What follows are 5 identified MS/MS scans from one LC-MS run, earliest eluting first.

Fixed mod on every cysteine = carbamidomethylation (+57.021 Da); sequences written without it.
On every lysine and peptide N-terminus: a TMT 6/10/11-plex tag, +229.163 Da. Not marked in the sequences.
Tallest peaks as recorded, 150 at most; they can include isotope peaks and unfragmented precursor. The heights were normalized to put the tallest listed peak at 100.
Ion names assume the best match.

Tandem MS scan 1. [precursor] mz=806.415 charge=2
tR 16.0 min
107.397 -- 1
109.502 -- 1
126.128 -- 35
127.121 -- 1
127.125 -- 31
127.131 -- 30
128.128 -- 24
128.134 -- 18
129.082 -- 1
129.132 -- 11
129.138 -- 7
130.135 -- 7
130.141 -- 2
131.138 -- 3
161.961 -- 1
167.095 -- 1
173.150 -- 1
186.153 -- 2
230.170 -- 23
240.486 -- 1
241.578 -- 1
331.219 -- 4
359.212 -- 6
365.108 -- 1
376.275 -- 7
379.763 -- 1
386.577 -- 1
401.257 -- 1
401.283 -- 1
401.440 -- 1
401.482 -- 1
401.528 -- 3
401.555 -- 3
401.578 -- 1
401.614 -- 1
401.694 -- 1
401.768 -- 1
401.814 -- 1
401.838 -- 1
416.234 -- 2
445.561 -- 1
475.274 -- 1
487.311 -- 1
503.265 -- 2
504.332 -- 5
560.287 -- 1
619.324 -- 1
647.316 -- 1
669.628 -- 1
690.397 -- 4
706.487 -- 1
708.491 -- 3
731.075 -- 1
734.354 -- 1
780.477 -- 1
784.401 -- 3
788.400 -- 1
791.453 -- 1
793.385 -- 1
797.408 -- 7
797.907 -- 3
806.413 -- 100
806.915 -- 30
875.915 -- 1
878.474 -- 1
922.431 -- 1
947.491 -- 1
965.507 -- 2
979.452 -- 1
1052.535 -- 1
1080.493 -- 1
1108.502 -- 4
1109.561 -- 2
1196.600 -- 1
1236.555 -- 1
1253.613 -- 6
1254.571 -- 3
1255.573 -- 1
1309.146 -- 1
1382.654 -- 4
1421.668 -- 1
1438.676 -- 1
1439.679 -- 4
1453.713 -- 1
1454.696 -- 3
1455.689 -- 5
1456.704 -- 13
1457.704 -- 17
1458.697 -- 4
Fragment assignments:
m/z 376.275: y1 +K
m/z 504.332: y2 +Q
m/z 690.397: y4 +GE
m/z 791.453: y5 +T
m/z 878.474: y6 +S
m/z 965.507: y7 +S
m/z 1052.535: y8 +S
m/z 1109.561: y9 +G
m/z 1196.600: y10 +S
m/z 1253.613: y11 +G
m/z 359.212: b1 +E
m/z 416.234: b2 +G
m/z 503.265: b3 +S
m/z 560.287: b4 +G
m/z 647.316: b5 +S
m/z 734.354: b6 +S
m/z 922.431: b8 +ST
m/z 979.452: b9 +G
m/z 1108.502: b10 +E
m/z 1236.555: b11 +Q
m/z 487.311: y2-NH3
m/z 947.491: y7-H2O
m/z 331.219: a1
m/z 475.274: a3
m/z 619.324: a5
m/z 1080.493: a10
m/z 797.408: p-H2O++
m/z 806.413: p++
m/z 230.170: cleaved tag
m/z 126.128: reporter ion
m/z 127.121: reporter ion
m/z 127.125: reporter ion
m/z 127.131: reporter ion
m/z 128.128: reporter ion
m/z 128.134: reporter ion
m/z 129.132: reporter ion
m/z 129.138: reporter ion
m/z 130.135: reporter ion
m/z 130.141: reporter ion
m/z 131.138: reporter ion
m/z 797.907: p-H2O++ iso1
m/z 806.915: p++ iso1
Peptide candidates:
#1 EGSGSSSTGEQK (prob. 0.99)
PTMs: only the fixed ones
Calculated mass: 1610.8153 Da
Protein's organism: Rattus norvegicus

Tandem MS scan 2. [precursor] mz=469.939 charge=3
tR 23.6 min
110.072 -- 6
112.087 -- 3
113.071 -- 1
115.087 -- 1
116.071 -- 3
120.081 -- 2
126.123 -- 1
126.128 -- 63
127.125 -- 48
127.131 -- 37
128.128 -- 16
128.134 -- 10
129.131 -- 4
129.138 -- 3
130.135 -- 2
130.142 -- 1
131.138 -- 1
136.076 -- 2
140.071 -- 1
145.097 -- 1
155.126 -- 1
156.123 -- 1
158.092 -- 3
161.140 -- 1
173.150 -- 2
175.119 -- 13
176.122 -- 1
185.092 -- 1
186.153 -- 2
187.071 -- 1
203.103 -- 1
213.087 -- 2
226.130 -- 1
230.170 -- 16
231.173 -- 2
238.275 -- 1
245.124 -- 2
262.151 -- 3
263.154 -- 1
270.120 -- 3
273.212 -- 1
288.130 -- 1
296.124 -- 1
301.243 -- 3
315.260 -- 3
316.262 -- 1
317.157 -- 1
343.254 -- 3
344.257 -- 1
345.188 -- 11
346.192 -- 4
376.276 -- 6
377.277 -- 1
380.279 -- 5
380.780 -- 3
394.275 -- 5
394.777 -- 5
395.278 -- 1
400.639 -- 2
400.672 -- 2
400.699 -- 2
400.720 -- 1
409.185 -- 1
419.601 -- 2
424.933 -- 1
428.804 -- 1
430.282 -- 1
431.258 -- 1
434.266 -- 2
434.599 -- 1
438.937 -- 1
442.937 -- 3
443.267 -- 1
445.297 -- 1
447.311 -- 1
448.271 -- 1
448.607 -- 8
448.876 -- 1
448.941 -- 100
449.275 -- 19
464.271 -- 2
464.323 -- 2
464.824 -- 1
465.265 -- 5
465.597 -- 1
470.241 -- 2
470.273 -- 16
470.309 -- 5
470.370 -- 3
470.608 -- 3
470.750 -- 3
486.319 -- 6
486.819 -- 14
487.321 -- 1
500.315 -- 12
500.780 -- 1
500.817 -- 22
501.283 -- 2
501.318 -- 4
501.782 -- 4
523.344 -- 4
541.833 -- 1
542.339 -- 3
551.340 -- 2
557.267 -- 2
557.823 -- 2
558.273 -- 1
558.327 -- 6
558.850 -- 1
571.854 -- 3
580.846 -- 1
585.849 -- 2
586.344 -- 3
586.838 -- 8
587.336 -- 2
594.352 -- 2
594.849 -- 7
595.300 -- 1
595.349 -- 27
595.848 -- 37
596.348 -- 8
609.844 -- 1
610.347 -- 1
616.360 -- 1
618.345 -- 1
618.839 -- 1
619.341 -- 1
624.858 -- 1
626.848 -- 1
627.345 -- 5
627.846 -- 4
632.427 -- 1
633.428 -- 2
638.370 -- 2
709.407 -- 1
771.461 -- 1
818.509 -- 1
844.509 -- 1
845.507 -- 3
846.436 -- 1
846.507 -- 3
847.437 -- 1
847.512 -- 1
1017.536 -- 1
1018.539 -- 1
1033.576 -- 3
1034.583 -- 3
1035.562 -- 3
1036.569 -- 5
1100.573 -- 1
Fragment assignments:
m/z 175.119: y1 +R
m/z 262.151: y2 +S
m/z 409.185: y3 +M[Oxidation]
m/z 343.254: b1 +I
m/z 430.282: b2 +S
m/z 394.275: b3++ +K
m/z 500.315: b5++ +PD
m/z 158.092: y1-NH3
m/z 245.124: y2-NH3
m/z 345.188: y3-CH4SO
m/z 557.267: y5-CH4SO
m/z 315.260: a1
m/z 448.607: p-CH4SO+++
m/z 112.087: R-NH3 immonium
m/z 230.170: cleaved tag
m/z 126.123: reporter ion
m/z 126.128: reporter ion
m/z 127.125: reporter ion
m/z 127.131: reporter ion
m/z 128.128: reporter ion
m/z 128.134: reporter ion
m/z 129.131: reporter ion
m/z 129.138: reporter ion
m/z 130.135: reporter ion
m/z 130.142: reporter ion
m/z 131.138: reporter ion
m/z 176.122: y1 iso1
m/z 231.173: cleaved tag iso1
m/z 263.154: y2 iso1
m/z 316.262: a1 iso1
m/z 344.257: b1 iso1
m/z 346.192: y3-CH4SO iso1
m/z 394.777: b3++ iso1
m/z 395.278: b3++ iso2
m/z 558.273: y5-CH4SO iso1
Peptide candidates:
#1 ISKPDM[Oxidation]SR (prob. 0.90)
PTMs: oxidation on M6
Calculated mass: 1406.7957 Da

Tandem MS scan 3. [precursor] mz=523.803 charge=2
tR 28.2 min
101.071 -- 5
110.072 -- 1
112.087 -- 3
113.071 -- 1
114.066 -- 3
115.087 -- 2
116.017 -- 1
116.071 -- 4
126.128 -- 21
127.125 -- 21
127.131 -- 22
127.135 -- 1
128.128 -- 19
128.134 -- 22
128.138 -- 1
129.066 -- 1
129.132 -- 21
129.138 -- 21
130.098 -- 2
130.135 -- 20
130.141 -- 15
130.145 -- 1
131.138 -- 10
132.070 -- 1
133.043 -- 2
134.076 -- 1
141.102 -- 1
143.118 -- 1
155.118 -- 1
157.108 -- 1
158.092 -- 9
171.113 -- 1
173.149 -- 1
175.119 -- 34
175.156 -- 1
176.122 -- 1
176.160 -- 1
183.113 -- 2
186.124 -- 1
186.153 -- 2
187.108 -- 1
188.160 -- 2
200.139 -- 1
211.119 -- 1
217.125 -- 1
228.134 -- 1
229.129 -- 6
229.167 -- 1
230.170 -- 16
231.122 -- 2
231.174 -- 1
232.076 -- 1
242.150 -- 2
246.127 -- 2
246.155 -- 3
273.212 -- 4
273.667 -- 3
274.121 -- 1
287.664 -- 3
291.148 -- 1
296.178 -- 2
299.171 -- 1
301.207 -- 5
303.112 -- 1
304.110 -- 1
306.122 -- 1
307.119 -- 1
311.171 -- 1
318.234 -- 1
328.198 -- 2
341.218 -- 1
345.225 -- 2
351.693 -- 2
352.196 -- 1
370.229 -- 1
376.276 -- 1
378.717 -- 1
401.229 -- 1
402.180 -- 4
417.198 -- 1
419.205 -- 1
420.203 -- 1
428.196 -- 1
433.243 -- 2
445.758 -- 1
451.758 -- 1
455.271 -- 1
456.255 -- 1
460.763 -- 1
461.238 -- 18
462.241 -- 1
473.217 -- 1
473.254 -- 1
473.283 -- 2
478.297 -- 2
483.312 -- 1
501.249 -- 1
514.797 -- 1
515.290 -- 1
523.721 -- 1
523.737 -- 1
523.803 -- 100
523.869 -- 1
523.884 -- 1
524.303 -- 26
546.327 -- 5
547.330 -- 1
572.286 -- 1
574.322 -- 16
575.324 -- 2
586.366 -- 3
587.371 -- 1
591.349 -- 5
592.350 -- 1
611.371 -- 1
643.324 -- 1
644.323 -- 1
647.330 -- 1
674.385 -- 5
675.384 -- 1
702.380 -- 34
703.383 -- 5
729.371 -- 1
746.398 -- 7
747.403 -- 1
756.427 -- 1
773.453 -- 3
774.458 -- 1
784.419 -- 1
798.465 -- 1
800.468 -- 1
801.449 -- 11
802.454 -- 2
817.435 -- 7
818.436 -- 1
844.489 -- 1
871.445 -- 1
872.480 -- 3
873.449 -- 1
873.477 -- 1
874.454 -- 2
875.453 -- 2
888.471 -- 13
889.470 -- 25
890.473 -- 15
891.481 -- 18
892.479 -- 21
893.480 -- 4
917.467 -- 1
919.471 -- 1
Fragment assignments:
m/z 175.119: y1 +R
m/z 246.155: y2 +A
m/z 345.225: y3 +V
m/z 473.283: y4 +Q
m/z 586.366: y5 +L
m/z 746.398: y6 +C
m/z 301.207: b1 +A
m/z 461.238: b2 +C
m/z 574.322: b3 +L
m/z 702.380: b4 +Q
m/z 801.449: b5 +V
m/z 872.480: b6 +A
m/z 157.108: y1-H2O
m/z 158.092: y1-NH3
m/z 229.129: y2-NH3
m/z 328.198: y3-NH3
m/z 455.271: y4-H2O
m/z 456.255: y4-NH3
m/z 729.371: y6-NH3
m/z 784.419: b5-NH3
m/z 273.212: a1
m/z 433.243: a2
m/z 546.327: a3
m/z 674.385: a4
m/z 773.453: a5
m/z 844.489: a6
m/z 514.797: p-H2O++
m/z 515.290: p-NH3++
m/z 523.803: p++
m/z 143.118: int VA-CO
m/z 171.113: int VA
m/z 200.139: int QV-CO
m/z 228.134: int QV
m/z 242.150: int LQ
m/z 246.127: int CL-CO
m/z 274.121: int CL
m/z 299.171: int QVA
m/z 341.218: int LQV
m/z 402.180: int CLQ
m/z 501.249: int CLQV
m/z 101.071: Q immonium
m/z 112.087: R-NH3 immonium
m/z 133.043: C(cam) immonium
m/z 230.170: cleaved tag
m/z 126.128: reporter ion
m/z 127.125: reporter ion
m/z 127.131: reporter ion
m/z 127.135: reporter ion
m/z 128.128: reporter ion
m/z 128.134: reporter ion
m/z 128.138: reporter ion
m/z 129.132: reporter ion
m/z 129.138: reporter ion
m/z 130.135: reporter ion
m/z 130.141: reporter ion
m/z 130.145: reporter ion
m/z 131.138: reporter ion
m/z 176.122: y1 iso1
m/z 231.174: cleaved tag iso1
m/z 462.241: b2 iso1
m/z 524.303: p++ iso1
m/z 547.330: a3 iso1
m/z 575.324: b3 iso1
m/z 587.371: y5 iso1
m/z 675.384: a4 iso1
m/z 703.383: b4 iso1
m/z 747.403: y6 iso1
m/z 774.458: a5 iso1
m/z 802.454: b5 iso1
m/z 873.477: b6 iso1
Peptide candidates:
#1 ACLQVAR (prob. 0.99)
PTMs: only the fixed ones
Calculated mass: 1045.5905 Da
Protein's organism: Rattus norvegicus

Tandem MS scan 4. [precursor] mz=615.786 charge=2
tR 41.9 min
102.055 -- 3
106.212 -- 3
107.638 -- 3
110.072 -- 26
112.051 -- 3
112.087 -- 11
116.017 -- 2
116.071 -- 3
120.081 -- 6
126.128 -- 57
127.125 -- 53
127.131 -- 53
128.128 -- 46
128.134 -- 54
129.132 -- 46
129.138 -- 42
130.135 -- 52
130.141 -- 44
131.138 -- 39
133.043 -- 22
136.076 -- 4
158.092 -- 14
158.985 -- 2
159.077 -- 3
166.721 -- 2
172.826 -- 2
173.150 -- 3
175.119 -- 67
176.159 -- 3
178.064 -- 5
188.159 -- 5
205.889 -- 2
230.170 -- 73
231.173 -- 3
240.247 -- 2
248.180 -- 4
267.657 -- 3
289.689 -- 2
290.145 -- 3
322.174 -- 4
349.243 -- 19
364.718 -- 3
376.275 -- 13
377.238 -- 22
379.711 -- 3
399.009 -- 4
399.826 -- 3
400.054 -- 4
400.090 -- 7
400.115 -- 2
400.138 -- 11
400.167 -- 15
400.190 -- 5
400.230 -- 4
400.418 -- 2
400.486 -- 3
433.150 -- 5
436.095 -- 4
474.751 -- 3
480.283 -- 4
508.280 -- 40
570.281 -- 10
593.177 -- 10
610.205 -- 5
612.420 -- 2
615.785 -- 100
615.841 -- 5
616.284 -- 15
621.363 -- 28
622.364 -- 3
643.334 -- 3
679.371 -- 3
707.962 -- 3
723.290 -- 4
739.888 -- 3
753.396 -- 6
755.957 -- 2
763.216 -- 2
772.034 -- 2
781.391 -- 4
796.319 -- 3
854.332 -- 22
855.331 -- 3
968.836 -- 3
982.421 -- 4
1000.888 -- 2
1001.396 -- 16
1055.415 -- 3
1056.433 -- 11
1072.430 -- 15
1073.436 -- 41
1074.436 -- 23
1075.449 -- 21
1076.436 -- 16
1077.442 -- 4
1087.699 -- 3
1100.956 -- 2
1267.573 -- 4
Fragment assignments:
m/z 175.119: y1 +R
m/z 290.145: y2 +D
m/z 610.205: y4 +CC
m/z 723.290: y5 +I
m/z 854.332: y6 +M
m/z 377.238: b1 +F
m/z 508.280: b2 +M
m/z 621.363: b3 +I
m/z 781.391: b4 +C
m/z 158.092: y1-NH3
m/z 433.150: y3-NH3
m/z 593.177: y4-NH3
m/z 349.243: a1
m/z 480.283: a2
m/z 753.396: a4
m/z 615.785: p++
m/z 436.095: int CCD
m/z 112.087: R-NH3 immonium
m/z 120.081: F immonium
m/z 133.043: C(cam) immonium
m/z 230.170: cleaved tag
m/z 126.128: reporter ion
m/z 127.125: reporter ion
m/z 127.131: reporter ion
m/z 128.128: reporter ion
m/z 128.134: reporter ion
m/z 129.132: reporter ion
m/z 129.138: reporter ion
m/z 130.135: reporter ion
m/z 130.141: reporter ion
m/z 131.138: reporter ion
m/z 231.173: cleaved tag iso1
m/z 616.284: p++ iso1
m/z 622.364: b3 iso1
m/z 855.331: y6 iso1
Peptide candidates:
#1 FMICCDR (prob. 0.99)
PTMs: only the fixed ones
Calculated mass: 1229.5558 Da

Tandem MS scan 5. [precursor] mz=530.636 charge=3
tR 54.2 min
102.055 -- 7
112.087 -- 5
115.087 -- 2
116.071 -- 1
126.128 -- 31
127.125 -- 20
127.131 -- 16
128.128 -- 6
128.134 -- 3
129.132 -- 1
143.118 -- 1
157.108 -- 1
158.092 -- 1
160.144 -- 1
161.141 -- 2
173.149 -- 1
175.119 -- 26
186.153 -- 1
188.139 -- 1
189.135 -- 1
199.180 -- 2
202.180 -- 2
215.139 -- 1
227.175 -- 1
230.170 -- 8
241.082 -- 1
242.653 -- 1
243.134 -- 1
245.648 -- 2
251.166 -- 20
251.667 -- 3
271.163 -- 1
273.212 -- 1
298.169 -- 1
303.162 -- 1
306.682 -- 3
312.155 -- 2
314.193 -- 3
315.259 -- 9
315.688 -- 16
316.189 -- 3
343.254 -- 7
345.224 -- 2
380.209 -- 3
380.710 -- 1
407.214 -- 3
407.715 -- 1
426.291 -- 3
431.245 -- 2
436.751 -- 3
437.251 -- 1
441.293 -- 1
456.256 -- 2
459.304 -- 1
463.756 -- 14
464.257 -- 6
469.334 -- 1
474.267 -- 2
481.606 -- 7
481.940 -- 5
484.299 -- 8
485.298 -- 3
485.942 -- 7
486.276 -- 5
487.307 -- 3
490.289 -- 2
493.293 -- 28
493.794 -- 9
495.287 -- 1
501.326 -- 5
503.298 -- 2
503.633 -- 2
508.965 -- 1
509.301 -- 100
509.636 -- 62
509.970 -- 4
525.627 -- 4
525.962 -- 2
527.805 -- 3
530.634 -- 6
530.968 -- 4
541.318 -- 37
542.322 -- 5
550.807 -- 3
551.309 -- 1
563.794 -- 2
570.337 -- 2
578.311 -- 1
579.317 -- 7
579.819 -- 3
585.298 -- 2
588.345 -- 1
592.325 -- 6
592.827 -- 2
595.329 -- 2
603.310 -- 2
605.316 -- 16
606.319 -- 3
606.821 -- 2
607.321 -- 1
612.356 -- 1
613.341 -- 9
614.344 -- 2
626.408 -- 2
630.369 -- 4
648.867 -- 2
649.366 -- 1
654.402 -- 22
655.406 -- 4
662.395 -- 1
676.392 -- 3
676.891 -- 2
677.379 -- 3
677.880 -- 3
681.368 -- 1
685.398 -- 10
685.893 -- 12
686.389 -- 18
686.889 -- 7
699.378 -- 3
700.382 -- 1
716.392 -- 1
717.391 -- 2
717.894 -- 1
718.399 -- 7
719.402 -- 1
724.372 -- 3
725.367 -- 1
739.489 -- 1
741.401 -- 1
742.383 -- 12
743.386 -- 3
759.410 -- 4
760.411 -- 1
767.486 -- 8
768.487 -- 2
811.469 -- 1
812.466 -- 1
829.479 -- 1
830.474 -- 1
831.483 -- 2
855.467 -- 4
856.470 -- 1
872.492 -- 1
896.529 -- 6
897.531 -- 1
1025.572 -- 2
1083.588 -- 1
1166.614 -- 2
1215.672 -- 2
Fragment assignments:
m/z 175.119: y1 +R
m/z 501.326: y4 +GLR
m/z 251.166: y4++
m/z 630.369: y5 +E
m/z 315.688: y5++
m/z 759.410: y6 +E
m/z 380.209: y6++
m/z 872.492: y7 +L
m/z 436.751: y7++
m/z 493.293: y8++ +L
m/z 550.807: y9++ +D
m/z 343.254: b1 +L
m/z 490.289: b2 +M[Oxidation]
m/z 605.316: b3 +D
m/z 718.399: b4 +L
m/z 831.483: b5 +L
m/z 157.108: y1-H2O
m/z 158.092: y1-NH3
m/z 314.193: y2-NH3
m/z 426.291: y3-H2O
m/z 484.299: y4-NH3
m/z 242.653: y4-NH3++
m/z 612.356: y5-H2O
m/z 613.341: y5-NH3
m/z 306.682: y5-H2O++
m/z 741.401: y6-H2O
m/z 742.383: y6-NH3
m/z 855.467: y7-NH3
m/z 1083.588: y9-NH3
m/z 541.318: b3-CH4SO
m/z 654.402: b4-CH4SO
m/z 767.486: b5-CH4SO
m/z 896.529: b6-CH4SO
m/z 1025.572: b7-CH4SO
m/z 315.259: a1
m/z 509.301: p-CH4SO+++
m/z 530.634: p+++
m/z 456.256: int EGLR
m/z 102.055: E immonium
m/z 112.087: R-NH3 immonium
m/z 230.170: cleaved tag
m/z 126.128: reporter ion
m/z 127.125: reporter ion
m/z 127.131: reporter ion
m/z 128.128: reporter ion
m/z 128.134: reporter ion
m/z 129.132: reporter ion
m/z 251.667: y4++ iso1
m/z 316.189: y5++ iso1
m/z 380.710: y6++ iso1
m/z 437.251: y7++ iso1
m/z 485.298: y4-NH3 iso1
m/z 493.794: y8++ iso1
m/z 509.636: p-CH4SO+++ iso1
m/z 509.970: p-CH4SO+++ iso2
m/z 530.968: p+++ iso1
m/z 542.322: b3-CH4SO iso1
m/z 551.309: y9++ iso1
m/z 606.319: b3 iso1
m/z 607.321: b3 iso2
m/z 614.344: y5-NH3 iso1
m/z 655.406: b4-CH4SO iso1
m/z 719.402: b4 iso1
m/z 743.386: y6-NH3 iso1
m/z 760.411: y6 iso1
m/z 768.487: b5-CH4SO iso1
m/z 856.470: y7-NH3 iso1
m/z 897.531: b6-CH4SO iso1
Peptide candidates:
#1 LM[Oxidation]DLLEEGLRR (prob. 0.99)
PTMs: oxidation on M2
Calculated mass: 1588.8810 Da
Protein's organism: Rattus norvegicus

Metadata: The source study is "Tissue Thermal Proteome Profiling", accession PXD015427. Material from Rattus norvegicus was analysed. Heated tissue or blood lysates processed with modified SP3, trypsin digestion, TMT10 labelling; shotgun LC-MS/MS on Q Exactive and Orbitrap Fusion Lumos. Digestion protease: trypsin. Which fragmentation method? HCD.